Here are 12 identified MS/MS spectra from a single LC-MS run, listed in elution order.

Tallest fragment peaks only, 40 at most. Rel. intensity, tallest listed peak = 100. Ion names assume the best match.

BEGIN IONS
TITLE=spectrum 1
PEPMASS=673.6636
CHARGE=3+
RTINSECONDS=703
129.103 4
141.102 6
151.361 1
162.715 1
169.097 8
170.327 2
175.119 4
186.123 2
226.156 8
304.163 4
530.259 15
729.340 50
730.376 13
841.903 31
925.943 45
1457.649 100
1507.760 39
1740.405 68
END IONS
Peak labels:
m/z 175.119: y1 +R
m/z 304.163: y2 +E
m/z 530.259: y4 +PE
m/z 730.376: y6 +VT
m/z 1457.649: y13
m/z 729.340: y13^2
m/z 841.903: y15^2 +PK
m/z 925.943: y17^2 +PA
m/z 169.097: b2 +AP
m/z 141.102: a2
m/z 226.156: int(PK)
Possible peptides:
1. APPAPKPGQSDQDVTPEER (90%)
Calculated monoisotopic mass: 2017.9705 Da | Precursor error: -0.8 ppm | Protein: SET domain-containing protein (CHLRE_16g662500v5, A0A2K3CTL7) | Position in protein: 63-81 | Taxon: Chlamydomonas reinhardtii | Measured neutral mass: 2017.969 Da

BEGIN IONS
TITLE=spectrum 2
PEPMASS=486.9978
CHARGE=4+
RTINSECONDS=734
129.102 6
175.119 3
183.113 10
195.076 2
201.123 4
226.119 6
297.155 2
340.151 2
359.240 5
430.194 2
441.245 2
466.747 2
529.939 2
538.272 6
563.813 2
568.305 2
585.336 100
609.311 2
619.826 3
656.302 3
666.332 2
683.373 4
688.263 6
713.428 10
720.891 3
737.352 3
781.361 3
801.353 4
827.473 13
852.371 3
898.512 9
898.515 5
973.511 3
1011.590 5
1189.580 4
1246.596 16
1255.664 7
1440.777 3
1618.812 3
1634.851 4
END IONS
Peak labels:
m/z 175.119: y1 +R
m/z 359.240: y3 +AI
m/z 585.336: y5 +PE
m/z 713.428: y6 +K
m/z 827.473: y7 +N
m/z 898.512: y8 +A
m/z 1011.590: y9 +L
m/z 563.813: y10^2 +D
m/z 1255.664: y11 +E
m/z 1440.777: y13 +GK
m/z 720.891: y13^2
m/z 529.939: y14^3 +M(ox)
m/z 568.305: y5-NH3
m/z 441.245: y8-NH3^2
m/z 619.826: y11-NH3^2
m/z 683.373: y12-H2O^2
m/z 340.151: b3-H2O
m/z 201.123: a2
m/z 430.194: int(GKED)
Possible peptides:
1. EVEM(ox)GKEDLANKPEAIR (99%)
Calculated monoisotopic mass: 1943.9622 Da | Precursor error: -0.1 ppm | Measured neutral mass: 1943.962 Da

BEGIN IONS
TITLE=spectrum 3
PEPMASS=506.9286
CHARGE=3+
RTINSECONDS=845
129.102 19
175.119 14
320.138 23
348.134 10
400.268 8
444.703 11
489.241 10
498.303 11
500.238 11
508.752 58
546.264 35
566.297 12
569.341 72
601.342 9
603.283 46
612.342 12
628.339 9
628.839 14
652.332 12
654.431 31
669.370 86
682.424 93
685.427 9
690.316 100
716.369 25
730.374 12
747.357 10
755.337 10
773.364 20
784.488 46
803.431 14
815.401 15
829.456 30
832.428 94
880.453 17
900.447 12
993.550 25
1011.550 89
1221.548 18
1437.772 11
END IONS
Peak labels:
m/z 175.119: y1 +R
m/z 489.241: y4 +GQE
m/z 546.264: y5 +G
m/z 603.283: y6 +G
m/z 690.316: y7 +S
m/z 498.303: b4
m/z 569.341: b5 +A
m/z 682.424: b6 +L
m/z 829.456: b7 +M(ox)
m/z 654.431: a6
Possible peptides:
1. VRLEALM(ox)SGGGQER (99%)
Calculated monoisotopic mass: 1517.7620 Da | Precursor error: +1.3 ppm | Protein: cysteine desulfurase (CHLRE_02g146250v5, A0A2K3E3W0) | Position in protein: 281-294 | Taxon: Chlamydomonas reinhardtii | Measured neutral mass: 1517.764 Da

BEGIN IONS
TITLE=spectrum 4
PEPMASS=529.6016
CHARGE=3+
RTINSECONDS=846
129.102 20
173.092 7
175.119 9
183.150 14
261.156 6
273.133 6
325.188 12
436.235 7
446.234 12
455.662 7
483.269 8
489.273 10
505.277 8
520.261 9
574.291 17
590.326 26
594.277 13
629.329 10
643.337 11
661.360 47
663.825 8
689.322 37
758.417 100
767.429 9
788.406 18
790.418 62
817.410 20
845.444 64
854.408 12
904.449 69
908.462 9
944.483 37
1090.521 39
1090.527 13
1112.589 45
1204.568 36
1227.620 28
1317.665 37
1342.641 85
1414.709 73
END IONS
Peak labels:
m/z 261.156: y3 +GGK
m/z 446.234: y5 +AN
m/z 574.291: y6 +Q
m/z 689.322: y7 +D
m/z 817.410: y8 +K
m/z 904.449: y9 +S
m/z 1090.527: y10 +W
m/z 1204.568: y11 +N
m/z 1317.665: y12 +L
m/z 1414.709: y13 +P
m/z 173.092: b2 +AT
m/z 663.825: b12^2
m/z 129.102: y1-H2O
m/z 594.277: y11-NH3^2
m/z 325.188: int(PLN)
Possible peptides:
1. ATPLNWSKDQANGGK (99%)
Calculated monoisotopic mass: 1585.7849 Da | Precursor error: -1.2 ppm | Measured neutral mass: 1585.783 Da

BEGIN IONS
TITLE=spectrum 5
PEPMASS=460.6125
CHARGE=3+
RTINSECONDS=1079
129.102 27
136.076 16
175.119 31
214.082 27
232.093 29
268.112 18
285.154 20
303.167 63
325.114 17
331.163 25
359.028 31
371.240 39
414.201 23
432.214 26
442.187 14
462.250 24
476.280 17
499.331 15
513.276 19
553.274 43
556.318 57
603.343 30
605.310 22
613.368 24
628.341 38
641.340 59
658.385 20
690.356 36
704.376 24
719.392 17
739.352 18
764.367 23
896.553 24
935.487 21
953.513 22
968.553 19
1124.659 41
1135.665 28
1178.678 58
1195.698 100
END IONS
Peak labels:
m/z 175.119: y1 +R
m/z 896.553: y8
m/z 1124.659: y10 +LD
m/z 1195.698: y11 +A
m/z 1178.678: y11-NH3
Possible peptides:
1. ALALDIAAGRRPR (90%)
Calculated monoisotopic mass: 1378.8157 Da | Precursor error: -0.0 ppm | Protein: Uncharacterized protein (CHLRE_16g695050v5, A0A2K3CS97) | Position in protein: 196-208 | Taxon: Chlamydomonas reinhardtii | Measured neutral mass: 1378.816 Da

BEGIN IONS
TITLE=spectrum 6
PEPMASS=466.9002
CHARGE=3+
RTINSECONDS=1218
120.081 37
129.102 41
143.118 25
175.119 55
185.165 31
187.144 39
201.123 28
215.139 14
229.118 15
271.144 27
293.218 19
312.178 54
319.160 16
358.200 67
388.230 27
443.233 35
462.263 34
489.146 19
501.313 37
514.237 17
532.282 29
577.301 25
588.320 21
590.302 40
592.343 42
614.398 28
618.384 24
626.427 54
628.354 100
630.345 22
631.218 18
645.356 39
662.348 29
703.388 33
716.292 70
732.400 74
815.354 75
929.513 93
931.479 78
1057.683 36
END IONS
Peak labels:
m/z 175.119: y1 +R
m/z 312.178: y2 +H
m/z 514.237: y4 +SD
m/z 716.292: y6 +SD
Possible peptides:
1. ILDEIVSDSDHR (90%)
Calculated monoisotopic mass: 1397.6787 Da | Precursor error: +0.1 ppm | Protein: Chloride channel protein (CHLRE_17g729450v5, A0A2K3CQV9) | Position in protein: 258-269 | Taxon: Chlamydomonas reinhardtii | Measured neutral mass: 1397.679 Da

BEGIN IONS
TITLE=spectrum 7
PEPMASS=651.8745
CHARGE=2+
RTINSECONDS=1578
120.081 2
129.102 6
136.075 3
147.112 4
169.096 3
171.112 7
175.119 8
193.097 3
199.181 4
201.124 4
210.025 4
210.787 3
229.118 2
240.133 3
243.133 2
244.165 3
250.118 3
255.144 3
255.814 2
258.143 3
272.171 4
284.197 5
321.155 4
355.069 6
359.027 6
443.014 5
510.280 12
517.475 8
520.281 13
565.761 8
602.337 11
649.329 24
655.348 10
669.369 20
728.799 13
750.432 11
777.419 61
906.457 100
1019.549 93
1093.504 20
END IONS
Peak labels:
m/z 175.119: y1 +R
m/z 272.171: y2 +P
m/z 520.281: y4 +TF
m/z 649.329: y5 +E
m/z 777.419: y6 +K
m/z 906.457: y7 +E
m/z 1019.549: y8 +L
m/z 510.280: y8^2
m/z 602.337: y10^2 +AL
m/z 171.112: b2 +VA
m/z 284.197: b3 +L
m/z 255.144: y2-NH3
m/z 240.133: int(EK-H2O)
m/z 243.133: int(LE)
m/z 258.143: int(EK)
m/z 120.081: imm F
Possible peptides:
1. VALLEKETFPR (99%)
Calculated monoisotopic mass: 1301.7343 Da | Precursor error: +0.1 ppm | Protein: FAD-binding domain-containing protein (CHLRE_16g690431v5, A8JAG1) | Position in protein: 88-98 | Taxon: Chlamydomonas reinhardtii | Measured neutral mass: 1301.734 Da

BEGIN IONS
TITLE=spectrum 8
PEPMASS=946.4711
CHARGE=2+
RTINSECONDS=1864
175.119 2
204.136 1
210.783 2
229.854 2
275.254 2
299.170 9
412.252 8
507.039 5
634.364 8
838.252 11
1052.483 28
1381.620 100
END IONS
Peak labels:
m/z 175.119: y1 +R
m/z 1052.483: y9
m/z 1381.620: y12 +TNN
m/z 299.170: b3 +AVQ
m/z 412.252: b4 +L
Possible peptides:
1. AVQLVTNNPSMQEYAAR (90%)
Calculated monoisotopic mass: 1890.9258 Da | Precursor error: +1.0 ppm | Protein: Clathrin adaptor alpha/beta/gamma-adaptin appendage Ig-like subdomain domain-containing protein (CHLRE_12g488850v5, A0A2K3D282) | Position in protein: 483-499 | Taxon: Chlamydomonas reinhardtii | Measured neutral mass: 1890.928 Da

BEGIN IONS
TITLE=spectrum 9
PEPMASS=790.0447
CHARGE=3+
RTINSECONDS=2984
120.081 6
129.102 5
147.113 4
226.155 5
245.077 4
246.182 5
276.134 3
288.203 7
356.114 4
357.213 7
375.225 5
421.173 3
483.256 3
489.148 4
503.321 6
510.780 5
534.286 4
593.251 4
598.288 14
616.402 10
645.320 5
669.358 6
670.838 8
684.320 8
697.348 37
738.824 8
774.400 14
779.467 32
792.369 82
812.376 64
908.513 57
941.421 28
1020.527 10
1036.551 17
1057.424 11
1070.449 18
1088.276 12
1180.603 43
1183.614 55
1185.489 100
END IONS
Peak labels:
m/z 147.113: y1 +K
m/z 246.182: y2 +V
m/z 375.225: y3 +E
m/z 503.321: y4 +K
m/z 616.402: y5 +L
m/z 779.467: y6 +Y
m/z 908.513: y7 +E
m/z 1036.551: y8 +Q
m/z 1183.614: y9 +F
m/z 483.256: b5
m/z 598.288: b6 +D
m/z 697.348: b7 +V
m/z 812.376: b8 +D
m/z 941.421: b9 +E
m/z 1070.449: b10 +E
m/z 1185.489: b11 +D
m/z 593.251: b11^2
m/z 129.102: y1-H2O
m/z 357.213: y3-H2O
m/z 669.358: a7
m/z 226.155: int(PK)
m/z 245.077: int(ED)
m/z 276.134: int(FQ)
m/z 421.173: int(QEY)
m/z 489.148: int(DEED)
m/z 684.320: int(PKEDVD)
m/z 120.081: imm F
Possible peptides:
1. AGPKEDVDEEDFQEYLKEVK (99%)
Calculated monoisotopic mass: 2367.1118 Da | Precursor error: +0.2 ppm | Protein: Sigma 54 modulation/S30EA ribosomal protein C-terminal domain-containing protein (CHLRE_05g237450v5, A0A2K3DSW0) | Position in protein: 181-200 | Taxon: Chlamydomonas reinhardtii | Measured neutral mass: 2367.112 Da

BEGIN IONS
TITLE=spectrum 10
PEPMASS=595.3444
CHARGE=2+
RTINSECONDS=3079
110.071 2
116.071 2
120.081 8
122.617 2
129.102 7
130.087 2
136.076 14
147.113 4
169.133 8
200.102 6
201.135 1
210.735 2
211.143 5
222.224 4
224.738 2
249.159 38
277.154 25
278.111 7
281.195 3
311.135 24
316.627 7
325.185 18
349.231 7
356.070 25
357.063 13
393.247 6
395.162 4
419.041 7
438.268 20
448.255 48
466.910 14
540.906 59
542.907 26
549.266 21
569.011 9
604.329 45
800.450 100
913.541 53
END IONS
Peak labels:
m/z 147.113: y1 +K
m/z 604.329: y5
m/z 800.450: y7 +PV
m/z 913.541: y8 +I
m/z 277.154: b2 +LY
m/z 129.102: y1-H2O
m/z 130.087: y1-NH3
m/z 249.159: a2
m/z 211.143: int(IP)
m/z 325.185: int(PVQ)
m/z 438.268: int(IPVQ)
m/z 136.076: imm Y
Possible peptides:
1. LYIPVQLTDK (90%)
Calculated monoisotopic mass: 1188.6754 Da | Precursor error: -1.0 ppm | Protein: DNA-directed RNA polymerase subunit beta N-terminal section (rpoB1, Q8HTL6) | Position in protein: 192-201 | Taxon: Chlamydomonas reinhardtii | Measured neutral mass: 1188.674 Da

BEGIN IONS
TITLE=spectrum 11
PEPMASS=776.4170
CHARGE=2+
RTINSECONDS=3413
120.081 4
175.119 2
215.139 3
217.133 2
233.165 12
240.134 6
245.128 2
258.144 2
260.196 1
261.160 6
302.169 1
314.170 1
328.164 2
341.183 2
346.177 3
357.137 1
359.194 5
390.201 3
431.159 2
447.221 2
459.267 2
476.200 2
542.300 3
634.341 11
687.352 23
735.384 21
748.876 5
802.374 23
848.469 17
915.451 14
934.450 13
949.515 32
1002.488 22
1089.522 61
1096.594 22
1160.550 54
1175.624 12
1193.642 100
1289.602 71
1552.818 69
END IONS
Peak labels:
m/z 260.196: y2 +IK
m/z 634.341: y6
m/z 735.384: y7 +T
m/z 848.469: y8 +L
m/z 949.515: y9 +T
m/z 1096.594: y10 +F
m/z 1193.642: y11 +P
m/z 258.144: b3 +GSI
m/z 359.194: b4 +T
m/z 1175.624: y11-H2O
m/z 240.134: b3-H2O
m/z 341.183: b4-H2O
m/z 302.169: int(SIT)
m/z 328.164: int(TPF-H2O)
m/z 346.177: int(TPF)
m/z 447.221: int(TPFT)
m/z 120.081: imm F
Possible peptides:
1. GSITPFTLTGTTDIK (99%)
Calculated monoisotopic mass: 1550.8192 Da | Precursor error: +0.2 ppm | Protein: Pherophorin-C3 protein (CHLRE_06g278162v5, Q3HTK4) | Position in protein: 355-369 | Taxon: Chlamydomonas reinhardtii | Measured neutral mass: 1550.819 Da

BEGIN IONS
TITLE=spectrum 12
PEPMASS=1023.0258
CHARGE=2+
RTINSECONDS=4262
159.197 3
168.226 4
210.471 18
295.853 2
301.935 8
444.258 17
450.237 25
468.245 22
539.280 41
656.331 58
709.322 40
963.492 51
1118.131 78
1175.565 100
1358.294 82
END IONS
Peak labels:
m/z 444.258: y4
m/z 656.331: y6 +PD
m/z 963.492: y9 +AHV
m/z 1175.565: y11 +PD
m/z 468.245: b5
m/z 539.280: b6 +A
m/z 450.237: b5-H2O
Possible peptides:
1. (pyro)-QALTAAFLAPDAHVPDTPAR (90%)
Calculated monoisotopic mass: 2044.0378 Da | Precursor error: -0.4 ppm | Protein: EF-hand domain-containing protein (CHLRE_08g375200v5, A0A2K3DHN4) | Position in protein: 704-723 | Taxon: Chlamydomonas reinhardtii | Measured neutral mass: 2044.037 Da

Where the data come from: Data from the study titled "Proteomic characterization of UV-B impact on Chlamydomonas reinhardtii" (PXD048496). The sample material stems from Chlamydomonas reinhardtii. The study examines how UV-B exposure changes the proteome of the green alga Chlamydomonas reinhardtii, with attention to photoprotection and light-harvesting complex proteins. Cells were exposed to UV-B or kept under a UV-B-blocking filter, both under dim white light, for 16 h, in three biological replicates each. Sample details: material: cells, membrane-enriched pellet; treatment: control (UV-B blocked); time: 16 h; medium: High Salt Medium. Protein cleavage by trypsin. Mass spectrometer used: Q Exactive HF.